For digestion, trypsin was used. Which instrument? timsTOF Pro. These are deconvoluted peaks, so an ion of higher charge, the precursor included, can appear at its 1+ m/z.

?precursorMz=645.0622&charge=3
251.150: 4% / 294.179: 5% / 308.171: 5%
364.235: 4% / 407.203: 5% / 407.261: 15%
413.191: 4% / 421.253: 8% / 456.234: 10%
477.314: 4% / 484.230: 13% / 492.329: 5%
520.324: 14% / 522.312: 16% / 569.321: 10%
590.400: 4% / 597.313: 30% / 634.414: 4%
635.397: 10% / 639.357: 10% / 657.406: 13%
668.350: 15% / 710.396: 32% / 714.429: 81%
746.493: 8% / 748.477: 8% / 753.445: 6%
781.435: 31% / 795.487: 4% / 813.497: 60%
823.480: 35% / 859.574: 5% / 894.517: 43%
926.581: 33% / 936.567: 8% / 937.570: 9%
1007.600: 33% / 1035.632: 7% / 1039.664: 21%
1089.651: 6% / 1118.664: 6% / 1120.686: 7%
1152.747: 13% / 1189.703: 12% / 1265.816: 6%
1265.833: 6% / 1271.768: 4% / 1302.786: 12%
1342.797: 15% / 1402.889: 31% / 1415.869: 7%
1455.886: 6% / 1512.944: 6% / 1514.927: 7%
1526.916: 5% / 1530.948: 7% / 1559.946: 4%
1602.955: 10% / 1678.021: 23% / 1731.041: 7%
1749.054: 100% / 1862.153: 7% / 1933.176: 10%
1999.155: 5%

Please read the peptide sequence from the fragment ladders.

A neutral mass of 1932.165 Da follows from the precursor at m/z 645.0622 with charge 3+.

y fragments, read from the C-terminus, starting with one water and one proton (19.018):
y2 294.179: +275.161 = a gap that could be F + K
y3 407.261: +113.082 = L/I
y5 657.406: +250.145 = a gap that could be H + L/I
y6 714.429: +57.023 = G
y7 813.497: +99.068 = V
y8 926.581: +113.084 = L/I
y9 1039.664: +113.083 = L/I
y10 1152.747: +113.083 = L/I
y11 1265.833: +113.086 = L/I
y12 1402.889: +137.056 = H
y13 1530.948: +128.059 = Q
y14 1678.021: +147.073 = F
y15 1749.054: +71.033 = A
y16 1862.153: +113.099 = L/I
Going from the last y ion to the whole peptide (MH+): 71.02 = A

b series, reading in from the N-terminus, initial value a proton (1.007):
b? 668.350: +667.343 = an unread stretch
b? 781.435: +113.085 = L/I
b? 894.517: +113.082 = L/I
b? 1007.600: +113.083 = L/I
b? 1120.686: +113.086 = L/I
b? 1526.916: +406.230 = an unread stretch
MH+ minus water minus the last b ion: 388.25 = an unread stretch

Sequence with mass gaps: ALAFQHLLLLVG<gap 250.145>L<gap 275.161>. Each L may be isoleucine.

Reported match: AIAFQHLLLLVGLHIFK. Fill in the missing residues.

- LH: calculated 250.143, observed 250.145
- FK: calculated 275.163, observed 275.161
Its calculated mass is 1932.171 Da, and the precursor gives 1932.165.

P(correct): 0.99
Ions assigned:
mz,ion
294.179,y2
407.261,y3
657.406,y5
714.429,y6
813.497,y7
926.581,y8
1039.664,y9
1152.747,y10
1265.833,y11
1402.889,y12
1530.948,y13
1678.021,y14
1749.054,y15
1862.153,y16
668.350,b6
781.435,b7
894.517,b8
1007.600,b9
1120.686,b10
1526.916,b14
1933.176,p
251.150,internal HL
308.171,internal GLH
364.235,internal HLL
413.191,internal FQH
421.253,internal GLHI
477.314,internal HLLL
484.230,internal AFQH